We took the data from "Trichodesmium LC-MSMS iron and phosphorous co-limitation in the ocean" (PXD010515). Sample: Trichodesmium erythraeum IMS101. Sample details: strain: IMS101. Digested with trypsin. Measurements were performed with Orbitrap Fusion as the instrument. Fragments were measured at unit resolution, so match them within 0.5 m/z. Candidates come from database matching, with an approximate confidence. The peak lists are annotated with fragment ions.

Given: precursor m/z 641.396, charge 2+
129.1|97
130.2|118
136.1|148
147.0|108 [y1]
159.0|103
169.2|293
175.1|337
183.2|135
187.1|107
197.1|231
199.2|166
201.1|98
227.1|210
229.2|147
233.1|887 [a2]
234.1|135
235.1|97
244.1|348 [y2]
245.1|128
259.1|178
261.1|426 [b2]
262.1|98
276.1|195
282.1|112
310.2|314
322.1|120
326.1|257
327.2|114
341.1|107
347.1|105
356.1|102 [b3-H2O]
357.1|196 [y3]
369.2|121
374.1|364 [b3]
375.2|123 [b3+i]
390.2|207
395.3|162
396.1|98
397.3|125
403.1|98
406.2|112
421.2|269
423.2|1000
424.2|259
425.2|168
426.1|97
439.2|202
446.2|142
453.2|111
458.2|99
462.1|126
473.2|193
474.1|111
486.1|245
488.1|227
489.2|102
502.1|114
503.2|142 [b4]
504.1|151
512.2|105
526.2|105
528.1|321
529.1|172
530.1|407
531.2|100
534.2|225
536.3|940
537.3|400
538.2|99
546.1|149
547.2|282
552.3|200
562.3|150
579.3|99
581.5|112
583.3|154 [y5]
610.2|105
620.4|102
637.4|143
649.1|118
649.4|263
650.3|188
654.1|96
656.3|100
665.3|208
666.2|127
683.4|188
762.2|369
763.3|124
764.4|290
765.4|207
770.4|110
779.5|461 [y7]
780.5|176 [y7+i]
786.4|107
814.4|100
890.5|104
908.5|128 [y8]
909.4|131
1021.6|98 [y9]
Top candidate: M(ox)LLEPVLLLPK
Match probability: 99%
Mods: oxidation on M1
Chemical formula: C61H108N12O15S
Intensity explained: 19%
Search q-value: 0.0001
Order taken from the database: M1-L2, P5-V6